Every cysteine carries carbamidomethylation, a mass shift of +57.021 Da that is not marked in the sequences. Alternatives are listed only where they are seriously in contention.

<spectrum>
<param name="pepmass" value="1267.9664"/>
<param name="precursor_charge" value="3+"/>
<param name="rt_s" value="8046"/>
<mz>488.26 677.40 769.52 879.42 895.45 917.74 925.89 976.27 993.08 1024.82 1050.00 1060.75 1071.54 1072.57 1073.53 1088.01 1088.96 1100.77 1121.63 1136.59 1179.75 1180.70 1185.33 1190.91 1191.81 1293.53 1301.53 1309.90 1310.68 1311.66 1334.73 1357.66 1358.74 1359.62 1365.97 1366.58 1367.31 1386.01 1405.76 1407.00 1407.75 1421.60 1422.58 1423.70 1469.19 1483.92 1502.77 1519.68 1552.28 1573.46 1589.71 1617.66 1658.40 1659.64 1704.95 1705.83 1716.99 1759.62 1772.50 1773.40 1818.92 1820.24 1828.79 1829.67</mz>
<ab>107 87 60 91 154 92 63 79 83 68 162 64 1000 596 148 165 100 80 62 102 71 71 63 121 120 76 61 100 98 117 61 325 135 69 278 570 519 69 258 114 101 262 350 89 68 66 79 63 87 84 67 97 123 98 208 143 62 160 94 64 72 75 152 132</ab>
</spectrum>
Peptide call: TALPM(ox)IQAAHDAGQPYGFVISDWNMPGMQGIDLLK, probability 90%
Elemental formula: C170H261N43O50S3; Precursor error: +10.8 ppm; Backbone bonds with an ion: 9 of 34; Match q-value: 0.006; Source protein: Response regulator (B9G79_09925, A0A1Z3N8R7); Taxon: Bdellovibrio bacteriovorus; Observed mass: 3800.877 Da; Order taken from the database: T1-G13, P15-V19, W23-M25, P26-I31, D32-L34
Identified fragments: 488.26 y4, 1071.54 y10, 1502.77 y13, 1617.66 y14, 1704.95 y15, 1190.91 y21 2+, 1293.53 b13, 1421.60 b14, 993.08 b19 2+, 1050.00 b20 2+, 1366.58 b25 2+, 1828.79 b34 2+, 769.52 y7-NH3, 895.45 b9-H2O, 1405.76 b26-H2O 2+, 1072.57 y10 isotope, 1705.83 y15 isotope

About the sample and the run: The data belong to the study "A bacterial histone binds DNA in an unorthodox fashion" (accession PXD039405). Conditions of this sample: organism: Bdellovibrio bacteriovorus; material: cells; extract: sucrose gradient top fraction (soluble cytosolic proteins); method: LTQ Orbitrap Velos, CID, 120 min stepped gradient. Digestion protease: trypsin. Acquired with CID fragmentation. Low-resolution MS/MS; allow 0.5 m/z on fragment masses.